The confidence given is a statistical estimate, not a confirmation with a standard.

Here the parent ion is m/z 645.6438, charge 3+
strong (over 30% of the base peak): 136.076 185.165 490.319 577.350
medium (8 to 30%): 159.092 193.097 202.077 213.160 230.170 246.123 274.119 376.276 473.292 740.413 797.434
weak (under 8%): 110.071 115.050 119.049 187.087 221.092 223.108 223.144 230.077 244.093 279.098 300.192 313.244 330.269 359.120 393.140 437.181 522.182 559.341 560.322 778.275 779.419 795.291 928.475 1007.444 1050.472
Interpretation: LVSWYDNEMGYSNK[+229.1629]
ID confidence: confident, 99%
Monoisotopic mass: 1933.9083 Da
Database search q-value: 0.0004
Identified fragments: imm. Y at 136.076 | imm. W at 159.092 | a2+ at 185.165 | int. GY-CO at 193.097 | b2+ at 213.160 | int. GY at 221.092 | int. DN at 230.077 | whole tag at 230.170 | int. NE at 244.093 | int. SW-CO at 246.123 | int. SW at 274.119 | int. YD at 279.098 | b3+ at 300.192 | int. DNE at 359.120 | y1+ at 376.276 | int. YDN at 393.140 | int. SWY at 437.181 | y2-NH3+ at 473.292 | y2+ at 490.319 | int. YDNE at 522.182 | y3-H2O+ at 559.341 | y3-NH3+ at 560.322 | y3+ at 577.350 | y4+ at 740.413 | y5-H2O+ at 779.419 | y5+ at 797.434 | y6+ at 928.475 | b8+ at 1007.444

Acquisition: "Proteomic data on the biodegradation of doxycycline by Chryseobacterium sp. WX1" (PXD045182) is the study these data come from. The material is from Chryseobacterium sp. P567. For digestion, trypsin was used. The spectra come from Orbitrap Exploris 480, and fragmentation was by HCD.